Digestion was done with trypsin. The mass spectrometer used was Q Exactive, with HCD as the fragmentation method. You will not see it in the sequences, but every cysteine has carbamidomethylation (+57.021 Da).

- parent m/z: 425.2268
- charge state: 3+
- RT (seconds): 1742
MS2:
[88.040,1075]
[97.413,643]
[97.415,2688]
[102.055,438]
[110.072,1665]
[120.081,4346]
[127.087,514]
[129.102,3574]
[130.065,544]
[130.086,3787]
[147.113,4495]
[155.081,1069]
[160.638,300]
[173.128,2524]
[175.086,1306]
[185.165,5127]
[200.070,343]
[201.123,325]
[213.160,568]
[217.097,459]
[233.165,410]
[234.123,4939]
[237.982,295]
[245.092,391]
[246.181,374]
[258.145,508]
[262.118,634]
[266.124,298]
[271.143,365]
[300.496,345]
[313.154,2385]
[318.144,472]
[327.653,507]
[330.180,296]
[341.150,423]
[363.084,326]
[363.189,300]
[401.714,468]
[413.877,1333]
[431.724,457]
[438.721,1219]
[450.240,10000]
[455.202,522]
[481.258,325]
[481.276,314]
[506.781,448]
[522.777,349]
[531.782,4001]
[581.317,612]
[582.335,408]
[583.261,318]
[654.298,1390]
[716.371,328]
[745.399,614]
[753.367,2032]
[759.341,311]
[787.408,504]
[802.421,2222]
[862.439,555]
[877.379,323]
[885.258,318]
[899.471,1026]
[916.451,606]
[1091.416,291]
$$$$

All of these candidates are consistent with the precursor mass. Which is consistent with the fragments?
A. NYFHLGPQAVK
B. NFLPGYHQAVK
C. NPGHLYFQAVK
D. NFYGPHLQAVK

B, sequence NFLPGYHQAVK.

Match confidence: 99%
Labelled peaks: 110.07 (imm H) | 120.08 (imm F) | 127.09 (PG-CO internal) | 129.10 (y1-H2O) | 130.09 (y1-NH3) | 147.11 (y1) | 155.08 (PG internal) | 234.12 (a2) | 245.09 (b2-NH3) | 246.18 (y2) | 262.12 (b2) | 266.12 (HQ internal) | 300.50 (y8 3+) | 318.14 (PGY internal) | 401.71 (y7 2+) | 450.24 (y8 2+) | 455.20 (PGYH internal) | 506.78 (y9 2+) | 582.34 (y5) | 583.26 (PGYHQ internal) | 654.30 (PGYHQA internal) | 745.40 (y6) | 802.42 (y7) | 899.47 (y8)